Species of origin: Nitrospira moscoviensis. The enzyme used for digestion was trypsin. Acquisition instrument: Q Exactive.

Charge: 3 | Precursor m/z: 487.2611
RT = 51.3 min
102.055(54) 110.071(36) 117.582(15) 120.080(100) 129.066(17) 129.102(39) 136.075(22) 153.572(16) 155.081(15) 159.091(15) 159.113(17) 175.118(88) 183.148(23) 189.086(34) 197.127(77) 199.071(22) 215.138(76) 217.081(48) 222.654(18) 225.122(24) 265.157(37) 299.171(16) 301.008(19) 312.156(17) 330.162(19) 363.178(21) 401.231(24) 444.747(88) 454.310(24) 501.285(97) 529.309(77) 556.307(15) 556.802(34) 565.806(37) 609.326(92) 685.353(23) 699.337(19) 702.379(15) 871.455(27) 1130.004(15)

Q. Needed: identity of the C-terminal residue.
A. Arginine, written R.

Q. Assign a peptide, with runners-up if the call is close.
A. ELSELSVEELRR (confident)

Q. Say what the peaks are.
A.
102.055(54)[a1] 110.071(36)[?] 117.582(15)[?] 120.080(100)[?] 129.066(17)[?] 129.102(39)[?] 136.075(22)[?] 153.572(16)[?] 155.081(15)[?] 159.091(15)[?] 159.113(17)[?] 175.118(88)[y1] 183.148(23)[?] 189.086(34)[int. SE-CO] 197.127(77)[?] 199.071(22)[int. SE-H2O] 215.138(76)[a2] 217.081(48)[int. SE] 222.654(18)[y3^2+] 225.122(24)[b2-H2O] 265.157(37)[?] 299.171(16)[?] 301.008(19)[?] 312.156(17)[b3-H2O] 330.162(19)[b3] 363.178(21)[?] 401.231(24)[y6^2+] 444.747(88)[y7^2+] 454.310(24)[?] 501.285(97)[y8^2+] 529.309(77)[?] 556.307(15)[y4-NH3] 556.802(34)[y9-H2O^2+] 565.806(37)[y9^2+] 609.326(92)[y10^2+] 685.353(23)[y5-NH3] 699.337(19)[?] 702.379(15)[y5] 871.455(27)[y7-NH3] 1130.004(15)[?]